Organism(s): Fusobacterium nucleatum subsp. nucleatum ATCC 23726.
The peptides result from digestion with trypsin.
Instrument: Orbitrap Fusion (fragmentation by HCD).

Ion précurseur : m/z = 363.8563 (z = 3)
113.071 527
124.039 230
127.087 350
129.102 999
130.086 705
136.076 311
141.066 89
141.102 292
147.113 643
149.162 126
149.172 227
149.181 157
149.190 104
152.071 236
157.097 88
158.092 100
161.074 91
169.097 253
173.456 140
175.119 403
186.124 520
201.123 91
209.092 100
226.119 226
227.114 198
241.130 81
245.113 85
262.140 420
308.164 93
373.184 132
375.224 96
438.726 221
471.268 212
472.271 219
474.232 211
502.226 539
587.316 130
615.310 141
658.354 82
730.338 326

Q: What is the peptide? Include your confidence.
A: NVSREELDK (confidence 0.99)

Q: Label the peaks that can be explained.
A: 129.102 -> y1-H2O | 130.086 -> y1-NH3 | 147.113 -> y1 | 502.226 -> internal-SREE | 186.124 -> a2 | 262.140 -> y2 | 438.726 -> y7^2 | 615.310 -> y5-H2O | 373.184 -> internal-SRE | 375.224 -> y3 | 245.113 -> y2-NH3